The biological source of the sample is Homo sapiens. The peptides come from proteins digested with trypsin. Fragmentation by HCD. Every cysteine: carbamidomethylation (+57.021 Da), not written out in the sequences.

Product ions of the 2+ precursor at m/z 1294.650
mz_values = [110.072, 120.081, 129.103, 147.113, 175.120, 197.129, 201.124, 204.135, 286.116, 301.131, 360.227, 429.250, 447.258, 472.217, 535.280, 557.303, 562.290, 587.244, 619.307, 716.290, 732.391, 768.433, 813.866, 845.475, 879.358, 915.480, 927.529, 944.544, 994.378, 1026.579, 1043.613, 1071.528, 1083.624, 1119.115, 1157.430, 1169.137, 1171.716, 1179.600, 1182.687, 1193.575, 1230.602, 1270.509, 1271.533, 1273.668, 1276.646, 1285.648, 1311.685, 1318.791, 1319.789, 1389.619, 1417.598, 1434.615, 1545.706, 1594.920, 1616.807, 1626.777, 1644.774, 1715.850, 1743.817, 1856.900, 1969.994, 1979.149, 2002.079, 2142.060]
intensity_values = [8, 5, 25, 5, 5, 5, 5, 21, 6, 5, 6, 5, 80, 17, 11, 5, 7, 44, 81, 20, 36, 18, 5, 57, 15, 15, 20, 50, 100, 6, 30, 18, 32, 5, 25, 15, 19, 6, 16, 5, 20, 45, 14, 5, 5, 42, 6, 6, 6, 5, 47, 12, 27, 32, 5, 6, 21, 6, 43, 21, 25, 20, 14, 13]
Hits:
1. (+42.01)-GTRDDEYDYLFKVVLIGDSGVGK (99%)
Chemical formula: C116H178N28O39
Bonds covered: 18 of 22
Observed mass: 2587.285 Da
Order not fixed by the main ion series: G1-D4, G20-V21
Assignments: 147.113 y1, 204.135 y2, 360.227 y4, 447.258 y5, 562.290 y6, 619.307 y7, 732.391 y8, 845.475 y9, 944.544 y10, 1043.613 y11, 1171.716 y12, 1318.791 y13, 1594.920 y15, 2002.079 y18, 472.217 b4, 587.244 b5, 716.290 b6, 879.358 b7, 994.378 b8, 1157.430 b9, 1270.509 b10, 1417.598 b11, 1545.706 b12, 1644.774 b13, 1743.817 b14, 1856.900 b15, 1969.994 b16, 2142.060 b18, 1071.528 b18^2, 129.103 y1-H2O, 429.250 y5-H2O, 927.529 y10-NH3, 1026.579 y11-NH3, 813.866 b13-H2O^2, 1285.648 parent-H2O^2, 120.081 imm F, 1319.789 y13 13C